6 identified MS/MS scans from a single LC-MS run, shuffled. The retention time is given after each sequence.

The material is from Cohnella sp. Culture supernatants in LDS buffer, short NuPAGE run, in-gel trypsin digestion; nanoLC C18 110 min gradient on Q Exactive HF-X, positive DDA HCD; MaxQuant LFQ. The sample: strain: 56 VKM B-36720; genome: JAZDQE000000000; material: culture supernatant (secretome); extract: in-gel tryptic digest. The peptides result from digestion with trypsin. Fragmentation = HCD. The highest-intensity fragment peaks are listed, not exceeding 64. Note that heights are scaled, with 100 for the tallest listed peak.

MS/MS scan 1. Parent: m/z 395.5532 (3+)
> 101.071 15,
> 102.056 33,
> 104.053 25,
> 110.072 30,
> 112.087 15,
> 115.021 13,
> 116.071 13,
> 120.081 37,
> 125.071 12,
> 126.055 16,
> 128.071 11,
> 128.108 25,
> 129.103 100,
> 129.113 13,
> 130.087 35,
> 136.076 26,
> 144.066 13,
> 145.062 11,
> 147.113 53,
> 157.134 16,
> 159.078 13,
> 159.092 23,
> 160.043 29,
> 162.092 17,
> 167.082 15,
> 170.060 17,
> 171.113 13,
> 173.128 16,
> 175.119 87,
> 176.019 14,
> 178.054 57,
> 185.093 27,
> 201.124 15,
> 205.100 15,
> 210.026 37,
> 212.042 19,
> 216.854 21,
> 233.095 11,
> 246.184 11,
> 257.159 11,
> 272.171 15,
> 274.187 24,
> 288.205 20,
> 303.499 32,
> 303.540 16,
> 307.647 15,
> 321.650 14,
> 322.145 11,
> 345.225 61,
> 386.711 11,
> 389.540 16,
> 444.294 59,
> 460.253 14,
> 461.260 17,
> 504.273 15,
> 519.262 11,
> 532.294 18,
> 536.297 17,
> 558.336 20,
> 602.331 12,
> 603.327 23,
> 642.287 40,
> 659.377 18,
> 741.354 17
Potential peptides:
  (ac)-ADREQVVAVR	0.99
Peak labels:
101.071	imm(Q)
102.056	imm(E)
112.087	imm(R-NH3)
129.113	imm(R)
175.119	y1
257.159	y2-NH3
274.187	y2
321.650	b5++
345.225	y3
444.294	y4
536.297	y9++
642.287	b5
741.354	b6
Recorded at 31.0 min

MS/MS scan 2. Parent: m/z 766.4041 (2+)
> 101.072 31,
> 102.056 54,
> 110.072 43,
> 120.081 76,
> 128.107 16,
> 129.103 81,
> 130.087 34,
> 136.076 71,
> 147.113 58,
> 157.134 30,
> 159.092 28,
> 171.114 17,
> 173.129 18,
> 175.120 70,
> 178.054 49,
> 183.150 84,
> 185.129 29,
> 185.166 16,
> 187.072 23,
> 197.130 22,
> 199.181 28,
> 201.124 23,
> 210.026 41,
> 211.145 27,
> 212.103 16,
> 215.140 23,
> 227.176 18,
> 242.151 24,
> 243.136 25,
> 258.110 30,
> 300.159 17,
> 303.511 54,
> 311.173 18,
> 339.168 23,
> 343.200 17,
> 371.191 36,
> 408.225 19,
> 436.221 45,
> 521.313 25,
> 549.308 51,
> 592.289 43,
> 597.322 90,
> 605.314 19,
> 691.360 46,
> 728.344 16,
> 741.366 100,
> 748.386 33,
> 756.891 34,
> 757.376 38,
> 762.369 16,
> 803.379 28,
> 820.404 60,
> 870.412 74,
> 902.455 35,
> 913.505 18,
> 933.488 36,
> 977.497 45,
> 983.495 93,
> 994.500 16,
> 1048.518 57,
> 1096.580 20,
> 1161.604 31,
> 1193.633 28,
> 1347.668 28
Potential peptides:
  IAGELDLEVASQMR	0.90
Peak labels:
101.072	imm(Q)
102.056	imm(E)
157.134	a2
175.120	y1
185.129	b2
242.151	b3
258.110	int. AGE
300.159	int. GEL
343.200	a4
371.191	b4
592.289	y5
691.360	y6
803.379	y7-NH3
820.404	y7
933.488	y8
1048.518	y9
1161.604	y10
1347.668	y12
Recorded at 52.5 min

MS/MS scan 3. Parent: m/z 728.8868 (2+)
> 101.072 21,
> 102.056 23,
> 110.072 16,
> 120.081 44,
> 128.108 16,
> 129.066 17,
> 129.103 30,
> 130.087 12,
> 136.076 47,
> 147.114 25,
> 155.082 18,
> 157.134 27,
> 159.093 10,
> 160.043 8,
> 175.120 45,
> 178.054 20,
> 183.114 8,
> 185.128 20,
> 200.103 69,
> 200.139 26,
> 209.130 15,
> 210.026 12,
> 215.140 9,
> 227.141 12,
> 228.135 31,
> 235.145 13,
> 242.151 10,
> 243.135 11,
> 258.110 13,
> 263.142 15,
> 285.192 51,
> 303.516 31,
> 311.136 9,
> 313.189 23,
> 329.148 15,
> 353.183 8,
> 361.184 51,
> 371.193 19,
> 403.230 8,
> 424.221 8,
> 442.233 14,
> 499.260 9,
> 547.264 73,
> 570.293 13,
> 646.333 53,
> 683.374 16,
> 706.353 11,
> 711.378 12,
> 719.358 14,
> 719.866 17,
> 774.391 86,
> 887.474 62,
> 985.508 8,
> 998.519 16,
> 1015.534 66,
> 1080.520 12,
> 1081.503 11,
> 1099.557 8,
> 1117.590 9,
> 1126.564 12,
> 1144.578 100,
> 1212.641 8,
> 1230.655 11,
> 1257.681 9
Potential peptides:
  AGAIEQLQVWGER	0.99
Peak labels:
101.072	a2
102.056	imm(E)
129.066	b2
157.134	int. AI-CO
159.093	imm(W)
175.120	y1
185.128	int. AI
200.103	b3
200.139	int. QV-CO
215.140	int. IE-CO
228.135	int. QV
242.151	int. QL
243.135	int. IE
258.110	int. EQ
285.192	a4
313.189	b4
353.183	int. IEQ-H2O
361.184	y3
371.193	int. IEQ
424.221	b5-H2O
442.233	b5
547.264	y4
570.293	b6
646.333	y5
683.374	b7
774.391	y6
887.474	y7
1015.534	y8
1126.564	y9-H2O
1144.578	y9
Recorded at 51.7 min

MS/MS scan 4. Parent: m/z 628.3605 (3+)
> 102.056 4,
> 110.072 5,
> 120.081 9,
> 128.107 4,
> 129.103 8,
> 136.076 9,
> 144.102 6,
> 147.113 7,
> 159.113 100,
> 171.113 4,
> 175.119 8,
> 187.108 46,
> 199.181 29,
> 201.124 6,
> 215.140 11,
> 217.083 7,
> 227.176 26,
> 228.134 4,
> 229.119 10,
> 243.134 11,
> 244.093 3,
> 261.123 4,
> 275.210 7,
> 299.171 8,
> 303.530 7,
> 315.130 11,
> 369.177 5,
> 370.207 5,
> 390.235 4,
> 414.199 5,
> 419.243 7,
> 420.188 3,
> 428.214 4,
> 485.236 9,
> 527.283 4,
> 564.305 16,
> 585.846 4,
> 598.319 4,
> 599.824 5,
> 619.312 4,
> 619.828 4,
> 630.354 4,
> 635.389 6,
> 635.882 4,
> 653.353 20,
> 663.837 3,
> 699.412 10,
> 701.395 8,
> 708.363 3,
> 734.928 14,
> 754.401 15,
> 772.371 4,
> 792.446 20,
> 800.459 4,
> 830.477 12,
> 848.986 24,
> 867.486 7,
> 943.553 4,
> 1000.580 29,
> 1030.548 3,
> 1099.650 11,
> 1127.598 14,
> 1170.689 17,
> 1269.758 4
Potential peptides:
  SVLDAGAVAVGLGGNLVDKK	0.99
Peak labels:
129.103	y1-H2O
147.113	y1
159.113	a2
171.113	int. AV
187.108	b2
201.124	int. LD-CO
228.134	int. NL
229.119	int. LD
244.093	int. DAG
275.210	y2
299.171	int. AGAV
315.130	int. DAGA
390.235	y3
585.846	y12++
635.389	y13++
699.412	y15++
734.928	y16++
792.446	y17++
830.477	y8
848.986	y18++
943.553	y9
1000.580	y10
1099.650	y11
1170.689	y12
1269.758	y13
Recorded at 55.1 min

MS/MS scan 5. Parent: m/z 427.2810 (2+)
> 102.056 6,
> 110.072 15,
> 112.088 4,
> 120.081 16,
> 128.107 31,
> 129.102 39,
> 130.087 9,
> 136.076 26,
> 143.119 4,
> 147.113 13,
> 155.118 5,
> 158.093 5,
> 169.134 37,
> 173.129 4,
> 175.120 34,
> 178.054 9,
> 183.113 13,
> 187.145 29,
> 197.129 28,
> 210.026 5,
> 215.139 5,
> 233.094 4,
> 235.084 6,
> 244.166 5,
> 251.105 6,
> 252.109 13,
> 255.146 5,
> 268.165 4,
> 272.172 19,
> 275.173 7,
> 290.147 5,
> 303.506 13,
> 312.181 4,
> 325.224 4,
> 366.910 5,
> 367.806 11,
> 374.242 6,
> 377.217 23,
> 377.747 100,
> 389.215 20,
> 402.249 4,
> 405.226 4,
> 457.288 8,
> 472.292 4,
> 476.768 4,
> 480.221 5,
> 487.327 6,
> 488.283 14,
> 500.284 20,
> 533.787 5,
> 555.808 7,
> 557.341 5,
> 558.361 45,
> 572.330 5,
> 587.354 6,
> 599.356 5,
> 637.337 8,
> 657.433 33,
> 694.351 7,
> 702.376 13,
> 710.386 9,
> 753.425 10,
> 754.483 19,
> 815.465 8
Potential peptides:
  VPVALVGAK	0.99
Peak labels:
129.102	y1-H2O
130.087	y1-NH3
147.113	y1
169.134	a2
197.129	b2
244.166	y5++
268.165	int. PVA
275.173	y3
374.242	y4
377.747	y8++
487.327	y5
558.361	y6
657.433	y7
754.483	y8
Recorded at 40.7 min

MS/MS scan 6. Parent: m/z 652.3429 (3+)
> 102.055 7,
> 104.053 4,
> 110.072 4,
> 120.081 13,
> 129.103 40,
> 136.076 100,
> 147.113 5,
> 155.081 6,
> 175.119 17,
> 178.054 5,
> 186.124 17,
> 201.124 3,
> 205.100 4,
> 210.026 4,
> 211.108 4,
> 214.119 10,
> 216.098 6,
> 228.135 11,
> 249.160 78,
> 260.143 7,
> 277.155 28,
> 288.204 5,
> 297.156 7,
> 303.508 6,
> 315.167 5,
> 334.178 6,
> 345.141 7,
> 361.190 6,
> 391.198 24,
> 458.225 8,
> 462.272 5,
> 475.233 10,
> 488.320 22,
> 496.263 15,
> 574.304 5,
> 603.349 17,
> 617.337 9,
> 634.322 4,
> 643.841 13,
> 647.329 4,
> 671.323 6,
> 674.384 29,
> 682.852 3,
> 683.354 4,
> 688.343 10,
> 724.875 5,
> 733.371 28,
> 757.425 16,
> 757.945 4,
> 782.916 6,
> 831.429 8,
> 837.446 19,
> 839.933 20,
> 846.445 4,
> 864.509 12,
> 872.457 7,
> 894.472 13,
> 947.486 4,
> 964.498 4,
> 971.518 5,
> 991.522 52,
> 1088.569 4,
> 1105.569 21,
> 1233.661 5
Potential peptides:
  YLNVTMKNPGYADSLIR	0.99
Peak labels:
104.053	imm(M)
136.076	imm(Y)
155.081	int. PG
175.119	y1
186.124	int. NV-CO
201.124	int. VT
214.119	int. NV
228.135	int. LN
249.160	a2
260.143	int. MK
277.155	b2
288.204	y2
297.156	int. NVT-H2O
315.167	int. NVT
361.190	int. TMK
391.198	b3
475.233	int. TMKN
488.320	y4
496.263	y9++
603.349	y5
617.337	y11++
674.384	y6
682.852	y12++
683.354	y12++ M+1
724.875	y13-NH3++
733.371	y13++
782.916	y14++
831.429	y15-NH3++
837.446	y7
839.933	y15++
894.472	y8
964.498	b8
991.522	y9
1105.569	y10
1233.661	y11
Recorded at 49.6 min